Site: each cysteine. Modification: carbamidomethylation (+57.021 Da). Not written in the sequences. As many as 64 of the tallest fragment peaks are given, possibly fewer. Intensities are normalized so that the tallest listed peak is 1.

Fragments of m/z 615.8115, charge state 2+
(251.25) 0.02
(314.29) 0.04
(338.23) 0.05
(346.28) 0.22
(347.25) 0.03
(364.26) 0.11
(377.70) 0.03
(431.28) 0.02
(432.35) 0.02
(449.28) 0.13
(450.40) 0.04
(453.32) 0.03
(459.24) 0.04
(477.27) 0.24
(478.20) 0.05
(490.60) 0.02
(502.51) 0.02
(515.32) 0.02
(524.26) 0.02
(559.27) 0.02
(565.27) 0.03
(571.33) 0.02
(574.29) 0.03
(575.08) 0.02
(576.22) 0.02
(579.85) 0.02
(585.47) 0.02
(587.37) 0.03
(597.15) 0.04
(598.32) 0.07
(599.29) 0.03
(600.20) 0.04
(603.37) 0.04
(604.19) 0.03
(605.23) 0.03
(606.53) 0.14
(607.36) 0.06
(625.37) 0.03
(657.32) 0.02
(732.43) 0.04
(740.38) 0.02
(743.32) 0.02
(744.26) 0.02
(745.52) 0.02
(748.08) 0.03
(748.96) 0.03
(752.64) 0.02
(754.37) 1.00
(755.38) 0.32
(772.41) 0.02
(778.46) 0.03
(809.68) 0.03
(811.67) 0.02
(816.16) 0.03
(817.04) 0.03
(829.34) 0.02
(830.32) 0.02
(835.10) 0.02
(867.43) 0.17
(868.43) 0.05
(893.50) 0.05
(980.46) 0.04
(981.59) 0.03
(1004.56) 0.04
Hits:
  YSILPGFDYR: 99%
Mods: none | Molecular formula: C59H83N13O16 | Monoisotopic mass: 1229.6081 Da | Mass error: +0.3 ppm | Share of listed intensity explained: 72% | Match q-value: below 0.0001 | Neutral mass: 1229.608 Da
Annotated peaks: b2 (251.25); y2 (338.23); b3-H2O (346.28); b3 (364.26); y6²⁺ (377.70); a4 (449.28); y3 (453.32); b4-H2O (459.24); b4 (477.27); b4 13C (478.20); b5 (574.29); y4 (600.20); a6 (603.37); precursor-H2O²⁺ (606.53); y5 (657.32); y6 (754.37); y6 13C (755.38); b7 (778.46); y7 (867.43); y7 13C (868.43); b8 (893.50); y8 (980.46); y8 13C (981.59)

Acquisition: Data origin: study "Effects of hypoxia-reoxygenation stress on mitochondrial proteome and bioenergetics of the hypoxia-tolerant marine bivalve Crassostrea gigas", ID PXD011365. This sample is of Magallana gigas origin. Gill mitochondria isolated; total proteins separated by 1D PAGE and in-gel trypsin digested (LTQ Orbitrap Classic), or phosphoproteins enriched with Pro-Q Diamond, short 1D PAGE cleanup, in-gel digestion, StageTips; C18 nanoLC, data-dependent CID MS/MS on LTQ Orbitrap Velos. Digested with trypsin. MS2 resolution: low (0.5 m/z tolerance).